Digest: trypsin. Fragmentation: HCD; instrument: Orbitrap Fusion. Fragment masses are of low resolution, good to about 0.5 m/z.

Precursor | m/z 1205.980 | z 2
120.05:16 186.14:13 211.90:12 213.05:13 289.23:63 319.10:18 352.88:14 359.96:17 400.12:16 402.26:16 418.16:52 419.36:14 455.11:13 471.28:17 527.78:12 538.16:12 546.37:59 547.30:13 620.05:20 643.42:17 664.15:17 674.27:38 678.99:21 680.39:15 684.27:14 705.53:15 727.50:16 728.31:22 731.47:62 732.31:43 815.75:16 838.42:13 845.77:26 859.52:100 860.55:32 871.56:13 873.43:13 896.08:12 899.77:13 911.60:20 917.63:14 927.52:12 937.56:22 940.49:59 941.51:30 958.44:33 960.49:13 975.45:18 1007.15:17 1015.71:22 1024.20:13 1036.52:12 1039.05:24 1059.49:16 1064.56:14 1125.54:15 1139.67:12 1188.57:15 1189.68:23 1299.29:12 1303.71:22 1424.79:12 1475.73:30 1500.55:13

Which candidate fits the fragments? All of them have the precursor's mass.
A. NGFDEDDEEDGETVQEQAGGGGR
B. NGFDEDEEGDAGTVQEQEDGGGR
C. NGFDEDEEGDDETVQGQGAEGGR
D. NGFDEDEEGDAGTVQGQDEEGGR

The answer is C, NGFDEDEEGDDETVQGQGAEGGR. b and y ions with a match: 8 for A, 5 for B, 12 for C and 7 for D.

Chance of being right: 0.99
Matched peaks: 859.52: y_9; 289.23: y_3; 731.47: y_8; 546.37: y_6; 940.49: y_10-H2O; 418.16: y_4; 674.27: y_7; 958.44: y_10; 860.55: y_9 iso1; 1475.73: y_15; 941.51: y_10-H2O iso1; 1303.71: y_13; 975.45: b_9-H2O; 319.10: b_3; 471.28: y_5-H2O; 120.05: imm. F; 1059.49: y_11; 1188.57: y_12; 547.30: y_6 iso1